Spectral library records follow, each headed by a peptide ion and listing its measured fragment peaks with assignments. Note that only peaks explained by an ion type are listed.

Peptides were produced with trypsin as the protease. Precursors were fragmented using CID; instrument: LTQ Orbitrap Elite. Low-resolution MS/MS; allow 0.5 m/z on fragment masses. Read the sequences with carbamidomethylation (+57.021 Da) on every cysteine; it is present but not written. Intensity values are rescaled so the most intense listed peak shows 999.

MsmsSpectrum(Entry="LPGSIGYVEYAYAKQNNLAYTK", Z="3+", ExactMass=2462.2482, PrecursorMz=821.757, mass=[482.4, 756.9, 784.4, 951.7, 970.2, 998.7, 1055.1, 1089.7, 1098.9, 1127.4, 1175.6], abundance=[61, 149, 999, 58, 154, 711, 93, 313, 229, 669, 74], annotation=["y4", "b14^2", "y21^3", "y8", "y16^2", "y17^2", "y18^2", "y19-H2O^2", "y19^2", "y20^2", "y21^2"])
Conf.: secure

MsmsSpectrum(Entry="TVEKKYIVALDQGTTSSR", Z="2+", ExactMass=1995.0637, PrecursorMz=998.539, mass=[608.3, 736.4, 737.5, 749.5, 770.0, 844.6, 851.4, 852.4, 862.5, 898.6, 944.6, 948.3, 961.6, 962.6, 964.5, 965.6, 1032.7, 1035.5, 1036.6, 1134.7, 1135.7, 1145.7, 1146.7, 1247.6, 1248.7, 1260.8, 1261.7, 1410.8, 1411.8], abundance=[135, 639, 133, 140, 198, 124, 290, 201, 428, 351, 127, 246, 584, 371, 767, 191, 252, 999, 384, 818, 318, 351, 236, 596, 363, 535, 320, 666, 650], annotation=["y6", "y7", "y7 iso1", "b6", "y14^2", "b7-H2O", "y8", "y8 iso1", "b7", "y16^2", "b8-NH3", "y17^2", "b8", "b8 iso1", "y9", "y9 iso1", "b9", "y10", "y10 iso1", "y11", "y11 iso1", "b10", "b10 iso1", "y12", "y12 iso1", "b11", "b11 iso1", "y13", "y13 iso1"])
Conf.: secure